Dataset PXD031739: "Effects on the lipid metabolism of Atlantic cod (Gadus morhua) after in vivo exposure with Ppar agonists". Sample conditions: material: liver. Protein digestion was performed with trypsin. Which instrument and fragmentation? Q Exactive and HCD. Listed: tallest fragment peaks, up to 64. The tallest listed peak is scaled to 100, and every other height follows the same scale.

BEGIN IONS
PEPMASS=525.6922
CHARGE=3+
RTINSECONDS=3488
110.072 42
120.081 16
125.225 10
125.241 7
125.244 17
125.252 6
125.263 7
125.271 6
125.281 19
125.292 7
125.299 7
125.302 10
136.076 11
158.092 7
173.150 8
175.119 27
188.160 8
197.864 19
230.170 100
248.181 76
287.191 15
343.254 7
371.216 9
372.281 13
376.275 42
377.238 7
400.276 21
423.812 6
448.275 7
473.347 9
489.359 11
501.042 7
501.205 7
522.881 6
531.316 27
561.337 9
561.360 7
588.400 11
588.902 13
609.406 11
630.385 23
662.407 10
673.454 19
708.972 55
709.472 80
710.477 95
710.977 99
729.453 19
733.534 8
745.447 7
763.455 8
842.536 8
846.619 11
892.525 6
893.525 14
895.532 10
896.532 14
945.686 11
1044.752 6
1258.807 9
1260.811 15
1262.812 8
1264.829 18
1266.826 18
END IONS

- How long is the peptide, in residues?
  It has 8 residues.

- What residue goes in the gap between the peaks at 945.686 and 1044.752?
  Gap of 99.066 observed, consistent with residue mass 99.068 for valine (V).

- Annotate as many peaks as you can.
  - y1 +K[+229.1629], 376.275
- y2 +K[+229.1629], 733.534
- y3 +L, 846.619
- y3++, 423.812
- y4 +V, 945.686
- y4++, 473.347
- y5 +V, 1044.752
- y5++, 522.881
- y6++ +M, 588.400
- b1 +[+229.1629]-G, 287.191
- b2 +I, 400.276
- b3 +M, 531.316
- b4 +V, 630.385
- b5 +V, 729.453
- b6 +L, 842.536
- a2, 372.281
- whole tag, 230.170
- y6++ M+1, 588.902

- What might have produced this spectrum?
  [+229.1629]-GIMVVLK[+229.1629]K[+229.1629]
ID confidence: almost certain

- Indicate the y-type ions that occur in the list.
  y1, y2, y3, y4, y5 and y6.

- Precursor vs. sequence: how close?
  The expected m/z is 525.6927, making the error -0.9 ppm.